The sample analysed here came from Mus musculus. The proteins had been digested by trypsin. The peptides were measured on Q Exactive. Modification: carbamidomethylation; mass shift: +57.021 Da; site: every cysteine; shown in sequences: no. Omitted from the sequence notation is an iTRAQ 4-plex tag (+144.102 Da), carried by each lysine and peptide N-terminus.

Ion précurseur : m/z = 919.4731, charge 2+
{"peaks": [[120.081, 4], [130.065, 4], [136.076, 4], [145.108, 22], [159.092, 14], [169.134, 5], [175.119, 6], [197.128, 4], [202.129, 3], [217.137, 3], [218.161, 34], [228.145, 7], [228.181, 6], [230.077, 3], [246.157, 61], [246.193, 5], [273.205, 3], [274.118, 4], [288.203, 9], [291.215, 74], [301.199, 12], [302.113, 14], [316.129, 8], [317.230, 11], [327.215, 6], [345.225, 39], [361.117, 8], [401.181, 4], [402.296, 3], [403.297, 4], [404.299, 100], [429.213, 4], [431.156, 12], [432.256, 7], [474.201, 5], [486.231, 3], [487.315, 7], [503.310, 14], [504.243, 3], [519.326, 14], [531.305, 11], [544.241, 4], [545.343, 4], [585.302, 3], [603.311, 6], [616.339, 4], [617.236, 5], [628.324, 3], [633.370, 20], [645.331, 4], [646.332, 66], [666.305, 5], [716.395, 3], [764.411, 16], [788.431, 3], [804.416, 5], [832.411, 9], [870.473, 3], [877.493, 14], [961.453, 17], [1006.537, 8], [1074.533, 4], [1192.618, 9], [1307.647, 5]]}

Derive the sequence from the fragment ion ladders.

With m/z 919.4731 and charge 2+, the precursor has a neutral mass of 1836.932 Da.

y ions in order from the C-terminus, measured from water plus a proton (19.018):
y1 291.215: +272.197 = K(+144.10)
y2 404.299: +113.084 = L/I
y3 519.326: +115.027 = D
y4 633.370: +114.044 = N
y5 764.411: +131.041 = M
y6 877.493: +113.082 = L/I
y7 1006.537: +129.044 = E
y8 1192.618: +186.081 = W
y9 1307.647: +115.029 = D
Gap between the last y ion and the whole peptide (MH+): 530.29 = an unassigned stretch

The b series is read from the N-terminus and starts from a proton (1.007):
b1 246.157: +245.150 = T with the terminal +144.10
b2 345.225: +99.068 = V
b3 531.305: +186.080 = W
b4 646.332: +115.027 = D
b5 832.411: +186.079 = W
b6 961.453: +129.042 = E
b7 1074.533: +113.080 = L/I

TVWDWELMNDIK matches; calculated mass 1836.932 Da. Telling L from I takes more than these masses.

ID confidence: secure
Fragment assignments: y1 (291.22), y2 (404.30), y3 (519.33), y4 (633.37), y5 (764.41), y6 (877.49), y7 (1006.54), y8 (1192.62), y9 (1307.65), b1 (246.16), b2 (345.23), b3 (531.31), b4 (646.33), b5 (832.41), b6 (961.45), b7 (1074.53), y1-H2O (273.21), y4-NH3 (616.34), b2-H2O (327.22), b4-H2O (628.32), a1 (218.16), a2 (317.23), a3 (503.31), a5 (804.42), internal ND (230.08), internal WD-CO (274.12), internal WD (302.11), internal WE (316.13), internal MND (361.12), internal VWD (401.18), internal WEL (429.21), internal DWE (431.16), internal LMND (474.20), internal DWEL (544.24), internal WDWE (617.24), imm W (159.09), tag ion (145.11)